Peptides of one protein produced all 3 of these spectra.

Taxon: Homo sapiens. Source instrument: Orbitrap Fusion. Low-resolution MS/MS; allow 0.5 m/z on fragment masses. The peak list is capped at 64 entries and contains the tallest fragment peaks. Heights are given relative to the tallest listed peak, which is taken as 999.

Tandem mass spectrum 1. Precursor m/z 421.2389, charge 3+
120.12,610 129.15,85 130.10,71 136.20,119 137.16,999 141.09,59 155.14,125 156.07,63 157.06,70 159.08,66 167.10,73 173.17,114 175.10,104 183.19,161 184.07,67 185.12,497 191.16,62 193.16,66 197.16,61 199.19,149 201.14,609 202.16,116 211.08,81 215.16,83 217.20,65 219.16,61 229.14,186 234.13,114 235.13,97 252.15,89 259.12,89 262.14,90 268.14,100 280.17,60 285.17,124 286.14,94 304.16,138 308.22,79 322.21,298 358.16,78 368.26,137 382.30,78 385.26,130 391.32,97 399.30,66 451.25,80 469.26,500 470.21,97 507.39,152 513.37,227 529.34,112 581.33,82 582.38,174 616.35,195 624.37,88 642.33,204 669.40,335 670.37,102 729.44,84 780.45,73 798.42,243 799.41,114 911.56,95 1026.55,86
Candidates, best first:
1. VK(+8.01)DLESLFHR(+10.01) [99%]
Fragment assignments: imm F (120.12), y1-H2O (167.10), y1 (185.12), b2-NH3 (219.16), y2-H2O (304.16), y2 (322.21), y3-H2O (451.25), y3 (469.26), y3 iso1 (470.21), y4 (582.38), y5 (669.40), y5 iso1 (670.37), y6-H2O (780.45), y6 (798.42), y6 iso1 (799.41), y7 (911.56), y8 (1026.55)

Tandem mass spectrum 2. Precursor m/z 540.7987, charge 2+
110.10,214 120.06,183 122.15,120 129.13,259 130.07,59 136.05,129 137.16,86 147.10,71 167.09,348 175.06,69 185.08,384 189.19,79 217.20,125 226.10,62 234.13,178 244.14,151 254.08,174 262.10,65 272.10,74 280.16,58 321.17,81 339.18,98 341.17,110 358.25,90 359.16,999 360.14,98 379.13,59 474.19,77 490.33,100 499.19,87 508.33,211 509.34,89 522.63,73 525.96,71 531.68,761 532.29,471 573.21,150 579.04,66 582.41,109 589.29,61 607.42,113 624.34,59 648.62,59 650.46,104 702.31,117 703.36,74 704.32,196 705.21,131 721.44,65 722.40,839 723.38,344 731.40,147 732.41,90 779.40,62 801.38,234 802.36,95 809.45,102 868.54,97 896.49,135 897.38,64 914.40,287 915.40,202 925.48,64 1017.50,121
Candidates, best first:
1. R(+10.01)LVEVDSSR(+10.01) [99%]
Fragment assignments: y1-H2O (167.09), y1 (185.08), y2-H2O (254.08), b2-H2O (262.10), y2 (272.10), b2 (280.16), y3-H2O (341.17), y3 (359.16), y3 iso1 (360.14), b3 (379.13), y4 (474.19), b4-H2O (490.33), b4 (508.33), b4 iso1 (509.34), precursor-H2O++ (531.68), y5 (573.21), b5-H2O (589.29), b5 (607.42), y6 (702.31), b6-H2O (704.32), b6 (722.40), b6 iso1 (723.38), y7 (801.38), y7 iso1 (802.36), b7 (809.45), b8 (896.49), y8 (914.40), y8 iso1 (915.40)

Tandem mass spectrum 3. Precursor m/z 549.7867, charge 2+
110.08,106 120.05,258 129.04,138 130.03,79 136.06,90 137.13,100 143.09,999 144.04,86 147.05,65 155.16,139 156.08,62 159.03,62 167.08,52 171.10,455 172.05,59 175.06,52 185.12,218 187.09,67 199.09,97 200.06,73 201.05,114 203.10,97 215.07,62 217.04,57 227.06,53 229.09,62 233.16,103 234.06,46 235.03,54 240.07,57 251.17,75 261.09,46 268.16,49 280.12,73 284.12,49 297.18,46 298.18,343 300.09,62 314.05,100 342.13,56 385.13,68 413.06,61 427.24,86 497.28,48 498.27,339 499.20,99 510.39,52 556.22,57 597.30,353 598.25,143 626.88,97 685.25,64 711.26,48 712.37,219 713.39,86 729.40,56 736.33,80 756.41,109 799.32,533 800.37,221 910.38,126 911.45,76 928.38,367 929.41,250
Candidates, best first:
1. GLESDVAELR(+10.01) [99%]
Fragment assignments: a2 (143.09), y1-H2O (167.08), b2 (171.10), y1 (185.12), y2-H2O (280.12), y2 (298.18), b3 (300.09), y3 (427.24), y4 (498.27), y4 iso1 (499.20), y5 (597.30), y5 iso1 (598.25), y6 (712.37), y6 iso1 (713.39), y7 (799.32), y7 iso1 (800.37), y8-H2O (910.38), y8 (928.38), y8 iso1 (929.41)

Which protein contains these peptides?
Lamin-B2 (LMNB2, Q03252).

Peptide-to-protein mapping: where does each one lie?
VKDLESLFHR (149-158), GLESDVAELR (172-181), RLVEVDSSR (240-248).

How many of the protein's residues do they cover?
The coverage comes to 29 of 620 residues, or 5%.